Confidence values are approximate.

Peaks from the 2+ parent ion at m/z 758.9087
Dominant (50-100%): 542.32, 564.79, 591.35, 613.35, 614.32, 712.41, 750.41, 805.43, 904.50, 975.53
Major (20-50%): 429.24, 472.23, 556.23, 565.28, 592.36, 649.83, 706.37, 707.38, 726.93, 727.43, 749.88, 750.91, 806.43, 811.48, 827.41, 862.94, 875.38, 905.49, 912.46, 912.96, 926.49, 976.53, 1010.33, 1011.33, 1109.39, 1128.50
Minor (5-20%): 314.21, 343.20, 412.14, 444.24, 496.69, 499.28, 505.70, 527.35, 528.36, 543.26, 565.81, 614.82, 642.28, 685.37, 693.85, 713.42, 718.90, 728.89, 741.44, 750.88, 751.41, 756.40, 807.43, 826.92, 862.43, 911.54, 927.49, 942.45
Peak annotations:
591.35	y5
706.37	y6
805.43	y7
904.50	y8
975.53	y9
314.21	b3
429.24	b4
542.32	b5
613.35	b6
712.41	b7
811.48	b8
926.49	b9
412.14	b4-NH3
749.88	parent-H2O(2+)
543.26	b5+i
592.36	y5+i
713.42	b7+i
806.43	y7+i
905.49	y8+i
976.53	y9+i
Assignment: AKNDLAVVDVRIGM[Oxidation]
Certainty: near certain, 99%
Modifications: oxidation on M14 | Molecular formula: C64H113N19O21S | Calculated mass: 1515.8079 Da | Share of listed intensity explained: 44% | Bond coverage: 7 of 13 | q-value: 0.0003 | From protein: Nucleolin (NCL, P19338) | Position in protein: 332-345 | Neutral mass: 1515.803 Da | Residues the ladder does not order: A1-N3, V10-M14

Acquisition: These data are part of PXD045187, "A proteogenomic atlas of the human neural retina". Species sampled: Homo sapiens. Experimental condition: material: neural retina; clinical group: healthy (no visual impairment). The protease here was chymotrypsin. MS used: timsTOF Pro 2. Fragment tolerance: 0.5 m/z.